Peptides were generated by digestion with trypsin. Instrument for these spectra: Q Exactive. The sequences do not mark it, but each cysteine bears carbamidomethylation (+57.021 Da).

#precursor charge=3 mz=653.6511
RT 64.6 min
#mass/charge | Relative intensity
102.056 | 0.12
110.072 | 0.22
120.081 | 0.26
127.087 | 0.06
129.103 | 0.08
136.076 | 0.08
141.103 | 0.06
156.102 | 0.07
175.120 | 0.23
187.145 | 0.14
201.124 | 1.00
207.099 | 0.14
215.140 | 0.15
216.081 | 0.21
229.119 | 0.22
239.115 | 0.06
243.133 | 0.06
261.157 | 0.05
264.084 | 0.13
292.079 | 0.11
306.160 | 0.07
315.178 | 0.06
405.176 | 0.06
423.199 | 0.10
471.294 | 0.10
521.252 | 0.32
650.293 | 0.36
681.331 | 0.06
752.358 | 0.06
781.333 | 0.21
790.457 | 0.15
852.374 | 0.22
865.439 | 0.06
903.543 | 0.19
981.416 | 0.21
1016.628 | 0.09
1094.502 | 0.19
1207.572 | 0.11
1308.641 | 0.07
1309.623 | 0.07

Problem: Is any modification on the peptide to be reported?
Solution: Modifications to report: none.

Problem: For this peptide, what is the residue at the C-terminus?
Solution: It is arginine (R).

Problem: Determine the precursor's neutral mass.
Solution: 1957.931 Da, found by subtracting 1.00728 from the m/z and multiplying the difference by 3.

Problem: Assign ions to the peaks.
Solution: 175.120 = y1, 306.160 = y2, 521.252 = y4, 650.293 = y5, 781.333 = y6, 852.374 = y7, 981.416 = y8, 1094.502 = y9, 1207.572 = y10, 1308.641 = y11, 229.119 = b2, 752.358 = b7, 865.439 = b8, 201.124 = a2, 187.145 = int. IT-CO, 215.140 = int. IT, 239.115 = int. HT, 243.133 = int. LE, 423.199 = int. TPSH, 102.056 = imm(E), 110.072 = imm(H)

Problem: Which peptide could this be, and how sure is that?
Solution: DITPSHTILEAMESQMR - firm, 99%

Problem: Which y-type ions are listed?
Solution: y1, y2, y4, y5, y6, y7, y8, y9, y10 and y11.

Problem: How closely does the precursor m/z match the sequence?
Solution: Error +3.9 ppm vs. calculated m/z 653.6485.